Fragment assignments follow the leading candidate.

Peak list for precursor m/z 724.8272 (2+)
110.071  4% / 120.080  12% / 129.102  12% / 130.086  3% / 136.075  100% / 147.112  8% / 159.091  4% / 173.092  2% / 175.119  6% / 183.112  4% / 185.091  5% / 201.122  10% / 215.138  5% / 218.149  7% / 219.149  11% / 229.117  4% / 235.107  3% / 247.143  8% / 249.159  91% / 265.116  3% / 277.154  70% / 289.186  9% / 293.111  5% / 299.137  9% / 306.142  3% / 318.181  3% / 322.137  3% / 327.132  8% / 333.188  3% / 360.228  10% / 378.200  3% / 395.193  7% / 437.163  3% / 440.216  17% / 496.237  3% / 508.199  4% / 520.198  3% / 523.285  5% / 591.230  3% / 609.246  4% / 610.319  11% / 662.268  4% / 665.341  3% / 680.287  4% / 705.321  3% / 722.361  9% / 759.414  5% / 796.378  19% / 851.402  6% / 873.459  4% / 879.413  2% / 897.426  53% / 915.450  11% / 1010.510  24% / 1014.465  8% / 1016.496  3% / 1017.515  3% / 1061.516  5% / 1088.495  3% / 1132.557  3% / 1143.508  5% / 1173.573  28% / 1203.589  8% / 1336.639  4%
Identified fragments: 175.119 -> y1 | 665.341 -> y5 | 722.361 -> y6 | 851.402 -> y7 | 1014.465 -> y8 | 306.142 -> b3 | 136.075 -> Y immonium
Match: AAYEYEGPVYMR
Match confidence: confident, 99%
Alternatives: n/a
PTMs: none; Error: -3.0 ppm; Explained intensity: 19%; Backbone bonds with an ion: 6 of 11; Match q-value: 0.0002; Observed mass: 1447.640 Da
Likely interfering peptide: IYYITADSYAAAK, 2+, precursor 725.37. Ions: 147.112 -> y1 | 218.149 -> y2 | 277.154 -> b2 | 289.186 -> y3 | 440.216 -> b3 | 523.285 -> y5 | 610.319 -> y6 | 796.378 -> y8 | 897.426 -> y9 | 1010.510 -> y10 | 1173.573 -> y11 | 1336.639 -> y12

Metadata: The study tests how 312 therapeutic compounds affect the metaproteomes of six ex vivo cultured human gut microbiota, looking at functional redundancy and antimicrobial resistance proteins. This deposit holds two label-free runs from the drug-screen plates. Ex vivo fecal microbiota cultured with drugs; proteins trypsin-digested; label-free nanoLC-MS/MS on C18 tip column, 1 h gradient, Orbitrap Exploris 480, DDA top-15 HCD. Sample conditions: organism: human gut metagenome; material: feces (ex vivo cultured gut microbiota). Proteins were cut into peptides with trypsin. MS2 spectra: HCD, acquired on Orbitrap Exploris 480.